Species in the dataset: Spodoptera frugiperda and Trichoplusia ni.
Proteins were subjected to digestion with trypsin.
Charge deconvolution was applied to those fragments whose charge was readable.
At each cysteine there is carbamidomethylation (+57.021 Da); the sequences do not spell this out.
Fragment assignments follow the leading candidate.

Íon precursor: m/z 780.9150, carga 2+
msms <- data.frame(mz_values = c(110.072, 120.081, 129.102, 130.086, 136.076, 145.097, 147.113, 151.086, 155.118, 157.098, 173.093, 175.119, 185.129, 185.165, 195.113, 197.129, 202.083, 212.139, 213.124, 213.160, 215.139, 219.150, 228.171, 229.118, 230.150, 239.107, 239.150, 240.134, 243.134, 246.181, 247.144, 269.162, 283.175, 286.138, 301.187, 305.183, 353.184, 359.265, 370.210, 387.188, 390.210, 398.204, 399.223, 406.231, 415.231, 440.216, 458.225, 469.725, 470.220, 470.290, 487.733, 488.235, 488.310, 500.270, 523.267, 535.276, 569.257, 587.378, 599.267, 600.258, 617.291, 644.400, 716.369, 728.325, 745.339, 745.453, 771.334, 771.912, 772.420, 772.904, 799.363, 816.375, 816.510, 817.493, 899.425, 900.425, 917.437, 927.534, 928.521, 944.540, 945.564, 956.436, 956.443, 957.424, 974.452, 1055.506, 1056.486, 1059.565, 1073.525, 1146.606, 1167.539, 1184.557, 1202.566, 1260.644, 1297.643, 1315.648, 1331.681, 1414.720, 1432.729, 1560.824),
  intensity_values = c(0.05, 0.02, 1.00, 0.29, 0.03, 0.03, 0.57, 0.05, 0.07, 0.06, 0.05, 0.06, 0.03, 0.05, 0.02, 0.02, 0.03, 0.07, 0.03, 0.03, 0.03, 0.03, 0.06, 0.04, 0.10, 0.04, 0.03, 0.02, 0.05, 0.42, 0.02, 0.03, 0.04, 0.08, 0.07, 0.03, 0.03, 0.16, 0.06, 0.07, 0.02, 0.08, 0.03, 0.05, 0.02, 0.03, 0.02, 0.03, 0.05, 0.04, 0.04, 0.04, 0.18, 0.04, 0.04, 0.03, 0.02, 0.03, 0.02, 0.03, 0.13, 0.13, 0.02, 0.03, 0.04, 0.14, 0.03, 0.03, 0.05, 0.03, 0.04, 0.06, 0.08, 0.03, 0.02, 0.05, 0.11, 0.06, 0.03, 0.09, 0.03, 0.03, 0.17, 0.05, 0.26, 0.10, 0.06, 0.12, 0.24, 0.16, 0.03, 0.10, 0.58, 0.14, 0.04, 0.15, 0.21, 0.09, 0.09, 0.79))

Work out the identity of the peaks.
y1 147.11, y2 246.18, y3 359.27, y4 488.31, y5 587.38, y6 644.40, y7 745.45, y9 944.54, y10 1059.57, y11 1146.61, y12 1260.64, y13 1331.68, y14 1432.73, b2 230.15, b3 301.19, b4 415.23, b6 617.29, b7 745.34, b8 816.38, b9 917.44, b10 974.45, b10++ 487.73, b11 1073.53, b12 1202.57, b13 1315.65, b14 1414.72, y1-H2O 129.10, y1-NH3 130.09, y2-H2O 228.17, y4-H2O 470.29, b2-H2O 212.14, b2-NH3 213.12, b3-H2O 283.18, b4-NH3 398.20, b6-NH3 600.26, b7-NH3 728.33, b8-NH3 799.36, b9-H2O 899.43, b10-H2O 956.44, b10-NH3 957.42, b11-H2O 1055.51, b11-NH3 1056.49, b12-H2O 1184.56, b13-H2O 1297.64, precursor-H2O++ 771.91, precursor 1560.82, internal-TA-CO 145.10, internal-GV 157.10, internal-TA 173.09, internal-IV-CO 185.17, internal-NS 202.08, internal-IV 213.16, internal-EI-CO 215.14, internal-VE 229.12, internal-EI 243.13, internal-GVE 286.14, internal-TGVE 387.19, internal-GVEI 399.22, b10++ M+1 488.24

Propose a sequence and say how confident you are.
1. KTANSDQATGVEIVK [confident, 99%]

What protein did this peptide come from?
Heat shock protein 60 (Hsp60, A0A2H1WYZ7, Spodoptera frugiperda), residues 453 to 467.